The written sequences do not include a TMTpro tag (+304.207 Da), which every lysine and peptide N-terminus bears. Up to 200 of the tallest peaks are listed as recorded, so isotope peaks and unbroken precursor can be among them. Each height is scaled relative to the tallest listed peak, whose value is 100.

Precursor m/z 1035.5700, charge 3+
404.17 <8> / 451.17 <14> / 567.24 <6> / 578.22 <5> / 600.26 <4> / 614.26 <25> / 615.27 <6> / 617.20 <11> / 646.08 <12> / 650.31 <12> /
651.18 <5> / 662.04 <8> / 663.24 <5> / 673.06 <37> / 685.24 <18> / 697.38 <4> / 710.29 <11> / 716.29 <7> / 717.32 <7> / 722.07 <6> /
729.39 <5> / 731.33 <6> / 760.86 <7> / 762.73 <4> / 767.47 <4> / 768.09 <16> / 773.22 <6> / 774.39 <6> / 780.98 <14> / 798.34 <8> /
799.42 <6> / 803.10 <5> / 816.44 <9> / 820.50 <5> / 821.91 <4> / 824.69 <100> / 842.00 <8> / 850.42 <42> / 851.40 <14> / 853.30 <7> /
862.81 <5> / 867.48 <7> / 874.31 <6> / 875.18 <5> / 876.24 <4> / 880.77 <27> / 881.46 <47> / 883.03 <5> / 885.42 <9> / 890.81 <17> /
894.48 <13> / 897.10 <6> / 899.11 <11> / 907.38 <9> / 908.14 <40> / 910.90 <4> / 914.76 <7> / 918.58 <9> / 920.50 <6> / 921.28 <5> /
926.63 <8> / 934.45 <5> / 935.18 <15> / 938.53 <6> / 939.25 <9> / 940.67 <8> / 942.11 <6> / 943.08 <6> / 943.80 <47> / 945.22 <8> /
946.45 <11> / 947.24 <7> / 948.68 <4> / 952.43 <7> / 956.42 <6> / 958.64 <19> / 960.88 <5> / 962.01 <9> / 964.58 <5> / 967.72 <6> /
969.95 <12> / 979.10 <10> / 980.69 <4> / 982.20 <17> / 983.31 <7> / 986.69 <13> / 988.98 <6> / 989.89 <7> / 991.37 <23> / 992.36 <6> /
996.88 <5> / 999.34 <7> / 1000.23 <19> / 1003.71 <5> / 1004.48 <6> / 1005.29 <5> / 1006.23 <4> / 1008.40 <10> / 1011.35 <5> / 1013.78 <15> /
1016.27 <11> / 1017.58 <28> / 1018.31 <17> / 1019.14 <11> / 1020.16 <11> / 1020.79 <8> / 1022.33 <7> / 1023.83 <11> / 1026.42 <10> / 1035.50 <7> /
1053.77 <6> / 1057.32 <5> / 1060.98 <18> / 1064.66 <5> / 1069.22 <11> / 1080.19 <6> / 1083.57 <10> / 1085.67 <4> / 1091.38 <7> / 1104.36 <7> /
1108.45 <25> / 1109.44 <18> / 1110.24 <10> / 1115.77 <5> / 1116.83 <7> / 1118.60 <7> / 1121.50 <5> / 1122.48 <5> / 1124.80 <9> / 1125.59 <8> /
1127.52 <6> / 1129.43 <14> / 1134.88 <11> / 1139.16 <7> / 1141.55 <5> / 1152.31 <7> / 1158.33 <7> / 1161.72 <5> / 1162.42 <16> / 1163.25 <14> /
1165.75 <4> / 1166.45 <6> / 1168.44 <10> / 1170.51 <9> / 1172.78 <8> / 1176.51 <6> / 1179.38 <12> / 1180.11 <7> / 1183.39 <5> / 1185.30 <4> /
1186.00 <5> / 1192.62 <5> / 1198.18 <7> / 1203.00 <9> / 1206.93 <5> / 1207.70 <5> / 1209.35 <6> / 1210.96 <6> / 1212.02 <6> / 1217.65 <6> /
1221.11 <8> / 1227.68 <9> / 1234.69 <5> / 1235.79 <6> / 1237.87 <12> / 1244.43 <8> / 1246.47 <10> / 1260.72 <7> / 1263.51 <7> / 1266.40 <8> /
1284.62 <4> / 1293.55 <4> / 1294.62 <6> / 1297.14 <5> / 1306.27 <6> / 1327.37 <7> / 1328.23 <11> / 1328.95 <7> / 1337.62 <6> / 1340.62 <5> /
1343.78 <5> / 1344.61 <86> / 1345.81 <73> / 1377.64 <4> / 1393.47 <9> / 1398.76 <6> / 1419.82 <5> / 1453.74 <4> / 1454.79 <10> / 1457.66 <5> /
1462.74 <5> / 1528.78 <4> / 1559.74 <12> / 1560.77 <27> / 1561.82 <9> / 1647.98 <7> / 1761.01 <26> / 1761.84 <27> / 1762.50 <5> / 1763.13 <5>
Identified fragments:
  451.17 y1
  614.26 y2
  1118.60 y6
  1344.61 y8
  673.06 y8^2
  1457.66 y9
  908.14 y12^2
  404.17 b1
  650.31 b3
  850.42 b5
  1419.82 b10
  710.29 b10^2
  768.09 b11^2
  1647.98 b12
  824.69 b12^2
  1761.01 b13
  881.46 b13^2
  1172.78 b18^2
  1246.47 b19^2
  615.27 y2 13C
  651.18 b3 13C
  851.40 b5 13C
  1345.81 y8 13C
  1761.84 b13 13C
Shortlist: {"VFVSLPTELEDLIPEVEEFYK": 0.99}
Mods: only the fixed ones
Chemical formula: C134[13C]14H228N24[15N]4O43
Protein: Cullin-5 (Cul5, Q9D5V5)
Position in protein: 543-563
Protein's organism: Mus musculus
Observed mass: 3103.688 Da
Residues whose order the peaks leave open: F2-V3, S4-L5, P6-L9, P14-E15, V16-E18

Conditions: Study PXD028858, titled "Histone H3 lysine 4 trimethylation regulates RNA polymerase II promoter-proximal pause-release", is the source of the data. Source organism: Mus musculus. Conditions of this sample: strain: E14 embryonic stem cells, DPY30-mAID; material: cells; extract: immunoprecipitate; mixed conditions: vehicle (DMSO) 0 h and auxin 8 h; anti-RNA polymerase II and IgG control pull-downs. The protease used was trypsin. Instrument: Orbitrap Fusion Lumos (fragmentation by CID). MS2 resolution: low (0.5 m/z tolerance).